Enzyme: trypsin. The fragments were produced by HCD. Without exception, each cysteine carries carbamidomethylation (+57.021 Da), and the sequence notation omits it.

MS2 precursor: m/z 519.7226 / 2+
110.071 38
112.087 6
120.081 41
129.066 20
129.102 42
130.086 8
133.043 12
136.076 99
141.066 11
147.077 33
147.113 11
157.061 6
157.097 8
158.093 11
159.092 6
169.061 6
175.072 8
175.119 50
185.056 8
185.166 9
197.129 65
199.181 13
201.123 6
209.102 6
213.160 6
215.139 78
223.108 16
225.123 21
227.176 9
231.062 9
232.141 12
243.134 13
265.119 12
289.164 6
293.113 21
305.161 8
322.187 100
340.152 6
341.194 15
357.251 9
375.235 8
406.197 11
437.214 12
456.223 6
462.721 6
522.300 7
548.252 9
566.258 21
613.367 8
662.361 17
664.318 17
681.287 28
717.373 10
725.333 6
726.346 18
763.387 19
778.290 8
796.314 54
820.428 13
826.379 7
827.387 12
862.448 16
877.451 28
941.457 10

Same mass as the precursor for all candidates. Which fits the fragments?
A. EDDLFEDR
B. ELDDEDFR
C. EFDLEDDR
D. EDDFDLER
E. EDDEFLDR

B.

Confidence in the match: 99%
Explained peaks: 175.119 y1+ | 322.187 y2+ | 437.214 y3+ | 566.258 y4+ | 681.287 y5+ | 796.314 y6+ | 243.134 b2+ | 158.093 y1-NH3+ | 305.161 y2-NH3+ | 548.252 y4-H2O+ | 225.123 b2-H2O+ | 340.152 b3-H2O+ | 215.139 a2+ | 112.087 Imm-R-NH3 | 120.081 Imm-F